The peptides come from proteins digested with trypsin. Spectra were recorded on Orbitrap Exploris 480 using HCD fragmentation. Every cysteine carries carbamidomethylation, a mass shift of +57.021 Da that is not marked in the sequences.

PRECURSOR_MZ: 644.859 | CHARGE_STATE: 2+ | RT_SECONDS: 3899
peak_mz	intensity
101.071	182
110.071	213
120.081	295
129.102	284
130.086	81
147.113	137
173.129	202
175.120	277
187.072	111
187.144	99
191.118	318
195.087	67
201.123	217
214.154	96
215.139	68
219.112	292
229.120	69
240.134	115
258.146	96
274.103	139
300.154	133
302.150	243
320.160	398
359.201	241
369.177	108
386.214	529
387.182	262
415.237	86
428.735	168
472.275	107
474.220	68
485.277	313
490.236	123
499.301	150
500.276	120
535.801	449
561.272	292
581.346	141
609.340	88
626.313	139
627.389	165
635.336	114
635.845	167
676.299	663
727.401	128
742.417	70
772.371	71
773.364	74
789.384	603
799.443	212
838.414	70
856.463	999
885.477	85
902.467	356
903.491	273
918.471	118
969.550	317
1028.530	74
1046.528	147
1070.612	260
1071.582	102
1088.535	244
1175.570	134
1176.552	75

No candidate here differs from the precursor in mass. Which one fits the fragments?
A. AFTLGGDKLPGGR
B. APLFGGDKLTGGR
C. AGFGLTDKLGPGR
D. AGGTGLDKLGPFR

Selected: A, AFTLGGDKLPGGR.

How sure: probable
Ion assignments: 856.463 -> y9 | 386.214 -> y4 | 535.801 -> y11^2+ | 320.160 -> b3 | 191.118 -> a2 | 969.550 -> y10 | 485.277 -> y10^2+ | 120.081 -> imm. F | 219.112 -> b2 | 175.120 -> y1 | 903.491 -> b9 | 302.150 -> b3-H2O | 799.443 -> y8 | 428.735 -> y9^2+ | 635.845 -> precursor-H2O^2+ | 627.389 -> y6 | 499.301 -> y5 | 187.144 -> int. TL-CO | 609.340 -> y12^2+ | 415.237 -> b4-H2O | 885.477 -> b9-H2O | 742.417 -> y7 | 215.139 -> int. TL